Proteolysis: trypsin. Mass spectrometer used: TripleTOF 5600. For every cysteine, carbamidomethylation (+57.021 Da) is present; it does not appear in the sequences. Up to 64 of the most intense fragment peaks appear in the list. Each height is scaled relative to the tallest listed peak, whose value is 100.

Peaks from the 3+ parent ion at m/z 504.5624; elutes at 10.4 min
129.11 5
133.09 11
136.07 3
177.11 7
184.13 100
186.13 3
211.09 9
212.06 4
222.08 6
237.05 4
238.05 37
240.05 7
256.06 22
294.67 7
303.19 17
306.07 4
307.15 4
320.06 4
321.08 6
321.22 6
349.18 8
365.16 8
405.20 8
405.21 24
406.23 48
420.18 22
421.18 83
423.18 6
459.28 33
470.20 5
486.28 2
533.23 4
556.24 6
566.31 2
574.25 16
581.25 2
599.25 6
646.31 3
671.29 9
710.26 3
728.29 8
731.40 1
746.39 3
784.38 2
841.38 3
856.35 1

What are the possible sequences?
KADGSDPLEEYCK
Estimated confidence: very high, 99%

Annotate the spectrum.
y3	470.20
y4	599.25
y5	728.29
y6	841.38
y6++	421.18
b6	574.25
b7	671.29
b8	784.38
y1-H2O	129.11
y4-H2O	581.25
y5-H2O	710.26
b6-H2O	556.24

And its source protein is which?
Calvin cycle protein CP12-2, chloroplastic (CP12-2, Q9LZP9), residues 106 to 118; it is shared, with other genes numbering 3.

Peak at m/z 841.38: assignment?
m/z 841.38 is identified as y6, representing the last 6 residues (LEEYCK), charge 1+.

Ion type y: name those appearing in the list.
y3, y4, y5 and y6.